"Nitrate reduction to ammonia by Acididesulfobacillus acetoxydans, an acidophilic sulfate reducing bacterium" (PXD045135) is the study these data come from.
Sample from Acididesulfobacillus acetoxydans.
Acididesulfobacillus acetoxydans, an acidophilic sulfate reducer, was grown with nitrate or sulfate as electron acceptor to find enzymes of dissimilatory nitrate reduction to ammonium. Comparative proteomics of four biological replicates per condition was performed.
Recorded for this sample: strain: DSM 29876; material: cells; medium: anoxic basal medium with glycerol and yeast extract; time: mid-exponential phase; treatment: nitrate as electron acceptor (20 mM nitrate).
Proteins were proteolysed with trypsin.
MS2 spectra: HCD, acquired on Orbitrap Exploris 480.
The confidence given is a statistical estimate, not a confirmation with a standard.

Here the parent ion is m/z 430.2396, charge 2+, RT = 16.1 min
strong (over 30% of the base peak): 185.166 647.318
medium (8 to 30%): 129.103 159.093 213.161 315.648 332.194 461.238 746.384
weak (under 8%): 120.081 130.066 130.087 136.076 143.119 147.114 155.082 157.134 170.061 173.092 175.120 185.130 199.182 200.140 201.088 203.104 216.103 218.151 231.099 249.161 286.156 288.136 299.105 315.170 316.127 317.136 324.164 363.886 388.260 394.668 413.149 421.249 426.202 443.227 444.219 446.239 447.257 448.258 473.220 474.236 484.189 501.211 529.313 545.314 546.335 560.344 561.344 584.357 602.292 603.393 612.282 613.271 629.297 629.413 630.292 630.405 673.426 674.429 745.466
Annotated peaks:
y1 +K	147.11
y2 +A	218.15
y3 +N	332.19
y4 +E	461.24
y5 +W	647.32
y5++	324.16
y6 +V	746.38
b2 +LV	213.16
y1-H2O	129.10
y1-NH3	130.09
y2-H2O	200.14
y3-NH3	315.17
y4-H2O	443.23
y5-NH3	630.29
y5-NH3++	315.65
a2	185.17
int VW	286.16
int WENA	501.21
immonium W	159.09
Peptide: LVWENAK (prob. 99%)
Calculated monoisotopic mass: 858.4600 Da; Species: Acididesulfobacillus acetoxydans; Neutral mass: 858.465 Da